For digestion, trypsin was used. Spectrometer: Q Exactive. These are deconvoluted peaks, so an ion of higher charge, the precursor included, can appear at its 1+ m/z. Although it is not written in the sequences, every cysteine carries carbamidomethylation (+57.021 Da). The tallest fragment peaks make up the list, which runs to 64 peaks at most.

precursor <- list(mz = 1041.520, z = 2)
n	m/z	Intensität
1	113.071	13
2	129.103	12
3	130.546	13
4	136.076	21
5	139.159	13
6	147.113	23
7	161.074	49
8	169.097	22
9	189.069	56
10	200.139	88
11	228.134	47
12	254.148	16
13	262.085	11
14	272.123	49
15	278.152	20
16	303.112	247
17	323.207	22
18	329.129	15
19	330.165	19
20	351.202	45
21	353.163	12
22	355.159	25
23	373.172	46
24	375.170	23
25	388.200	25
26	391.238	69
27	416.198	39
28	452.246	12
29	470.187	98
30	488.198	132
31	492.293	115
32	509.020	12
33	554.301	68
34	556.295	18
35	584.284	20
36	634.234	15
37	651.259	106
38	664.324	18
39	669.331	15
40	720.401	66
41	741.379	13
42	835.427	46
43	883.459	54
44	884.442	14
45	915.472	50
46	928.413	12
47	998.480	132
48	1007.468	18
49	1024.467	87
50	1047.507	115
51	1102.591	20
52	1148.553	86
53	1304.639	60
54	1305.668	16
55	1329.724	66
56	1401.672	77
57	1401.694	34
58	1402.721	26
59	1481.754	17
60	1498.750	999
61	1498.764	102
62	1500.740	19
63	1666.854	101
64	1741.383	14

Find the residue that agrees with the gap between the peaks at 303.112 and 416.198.
Observed difference: 113.086. Matching residue: leucine or isoleucine (L/I). Residue mass: 113.084.

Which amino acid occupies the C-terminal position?
That is arginine (R).

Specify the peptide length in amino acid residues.
Residues: 20.

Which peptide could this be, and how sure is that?
GMNLPAPPGVTPDDLDAFVR
Est. probability: 0.99

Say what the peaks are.
1498.750 y14; 303.112 b3; 492.293 y4; 1047.507 y9; 1666.854 y16; 200.139 int NL-CO; 1148.553 y10; 720.401 y6; 1304.639 y12; 189.069 b2; 161.074 a2; 228.134 int NL; 351.202 int PPGV; 416.198 b4; 1401.694 y13; 388.200 a4; 169.097 int PA; 584.284 b6; 254.148 int PGV; 452.246 int PPGVT

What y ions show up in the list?
y4, y6, y9, y10, y12, y13, y14 and y16.

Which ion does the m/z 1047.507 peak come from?
Peak m/z 1047.507 -> y9: the last 9 residues (PDDLDAFVR), charge 1+.

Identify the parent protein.
Coiled-coil and C2 domain-containing protein 1B (CC2D1B, Q5T0F9), residues 708 to 727.